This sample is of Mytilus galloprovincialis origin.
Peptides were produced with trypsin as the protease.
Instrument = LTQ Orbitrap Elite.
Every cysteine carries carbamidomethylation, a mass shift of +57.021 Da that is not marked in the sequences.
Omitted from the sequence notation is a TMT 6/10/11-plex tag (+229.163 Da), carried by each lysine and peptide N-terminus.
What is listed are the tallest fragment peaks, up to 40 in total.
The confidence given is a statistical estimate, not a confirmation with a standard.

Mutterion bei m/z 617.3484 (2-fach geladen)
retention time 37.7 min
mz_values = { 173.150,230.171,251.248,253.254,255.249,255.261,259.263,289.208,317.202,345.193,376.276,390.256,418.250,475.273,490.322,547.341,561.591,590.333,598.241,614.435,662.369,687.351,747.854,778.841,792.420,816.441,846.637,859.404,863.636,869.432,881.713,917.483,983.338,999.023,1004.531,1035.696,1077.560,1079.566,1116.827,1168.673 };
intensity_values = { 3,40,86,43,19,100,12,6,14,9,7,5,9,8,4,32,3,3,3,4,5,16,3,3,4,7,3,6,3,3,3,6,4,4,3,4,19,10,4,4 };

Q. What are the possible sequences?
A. STGPN[Deamidated]GNK
ID confidence: 99%

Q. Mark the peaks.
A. tag ion at 230.171; a1 at 289.208; b1 at 317.202; y1 at 376.276; a2 at 390.256; b2 at 418.250; b3 at 475.273; y2 at 490.322; y3 at 547.341; y4 at 662.369; b5 at 687.351; y6 at 816.441; y7 at 917.483